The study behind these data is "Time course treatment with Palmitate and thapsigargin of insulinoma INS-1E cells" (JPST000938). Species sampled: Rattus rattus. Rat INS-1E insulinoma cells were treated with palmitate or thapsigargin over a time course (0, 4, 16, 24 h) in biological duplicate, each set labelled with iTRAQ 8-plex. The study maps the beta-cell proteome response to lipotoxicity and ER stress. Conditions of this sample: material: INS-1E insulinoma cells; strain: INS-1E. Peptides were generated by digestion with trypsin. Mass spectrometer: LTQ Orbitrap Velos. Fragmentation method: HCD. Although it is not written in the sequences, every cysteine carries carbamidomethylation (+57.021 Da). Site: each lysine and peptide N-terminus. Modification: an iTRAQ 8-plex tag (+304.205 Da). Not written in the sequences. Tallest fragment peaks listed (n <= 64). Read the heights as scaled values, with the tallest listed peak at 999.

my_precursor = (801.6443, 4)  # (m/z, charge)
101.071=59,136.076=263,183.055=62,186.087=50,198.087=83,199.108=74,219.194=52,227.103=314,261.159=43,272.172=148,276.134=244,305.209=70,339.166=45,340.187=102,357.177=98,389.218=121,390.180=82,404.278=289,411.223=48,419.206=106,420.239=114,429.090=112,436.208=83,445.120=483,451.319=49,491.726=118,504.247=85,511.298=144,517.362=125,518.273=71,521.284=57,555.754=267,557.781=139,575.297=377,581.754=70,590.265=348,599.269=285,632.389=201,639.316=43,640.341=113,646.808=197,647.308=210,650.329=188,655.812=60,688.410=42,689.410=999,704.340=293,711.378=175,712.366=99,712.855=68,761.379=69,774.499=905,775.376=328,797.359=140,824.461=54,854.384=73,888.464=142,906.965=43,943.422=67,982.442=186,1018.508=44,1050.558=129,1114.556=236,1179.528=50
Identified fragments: 272.172 -> y2 | 419.206 -> y3 | 518.273 -> y4 | 575.297 -> y5 | 704.340 -> y6 | 775.376 -> y7 | 888.464 -> y8 | 1114.556 -> y10 | 557.781 -> y10++ | 639.316 -> y11++ | 420.239 -> b1 | 521.284 -> b2 | 650.329 -> b3 | 797.359 -> b4 | 854.384 -> b5 | 982.442 -> b6 | 511.298 -> y5-CH4SO | 640.341 -> y6-CH4SO | 711.378 -> y7-CH4SO | 824.461 -> y8-CH4SO | 1050.558 -> y10-CH4SO | 1179.528 -> b8-H2O | 340.187 -> int(PEI) | 357.177 -> int(QID) | 389.218 -> int(LFQ) | 411.223 -> int(PEIA) | 504.247 -> int(FQID) | 101.071 -> immonium Q | 136.076 -> immonium Y | 305.209 -> whole tag
Candidates:
* DTEM(ox)GQQSLLFQIDYPEIAEGVM(ox)PR, 99%
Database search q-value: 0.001; Neutral mass: 3202.548 Da; Order not shown by the fragments: Q7-D14, P16-E17, P24-R25